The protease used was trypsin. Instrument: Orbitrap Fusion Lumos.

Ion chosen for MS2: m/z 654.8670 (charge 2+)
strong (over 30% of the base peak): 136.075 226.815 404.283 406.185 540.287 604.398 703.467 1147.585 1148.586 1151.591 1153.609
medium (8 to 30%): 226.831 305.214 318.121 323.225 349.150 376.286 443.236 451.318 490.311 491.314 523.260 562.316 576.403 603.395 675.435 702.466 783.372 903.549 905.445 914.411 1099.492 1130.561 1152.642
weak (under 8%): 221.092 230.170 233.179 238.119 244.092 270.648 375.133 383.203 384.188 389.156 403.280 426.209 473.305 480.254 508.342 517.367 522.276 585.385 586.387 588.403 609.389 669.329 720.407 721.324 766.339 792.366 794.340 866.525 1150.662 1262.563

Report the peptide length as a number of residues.
Length: 9 residues.

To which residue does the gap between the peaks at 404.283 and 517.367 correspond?
Gap of 113.084 observed, consistent with residue mass 113.084 for leucine or isoleucine (L/I).

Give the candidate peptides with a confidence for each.
[+304.2071]-VLASLDAC[+57.0215]R 99%

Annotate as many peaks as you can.
- y3, 406.185
- y6, 721.324
- y7, 792.366
- y8, 905.445
- b1, 404.283
- b2, 517.367
- b3, 588.403
- b4, 675.435
- b6, 903.549
- y2-NH3, 318.121
- y3-NH3, 389.156
- a1, 376.286
- whole tag, 305.214
Apparently also in the isolation window: [+304.2071]-VSLVYGQMNEPPGNR (3+), giving y4 443.236, b2 491.314, y5 540.287, b3 604.398, y6 669.329, b4 703.467, y7 783.372, b5 866.525, y8 914.411, y10 1099.492, y11 1262.563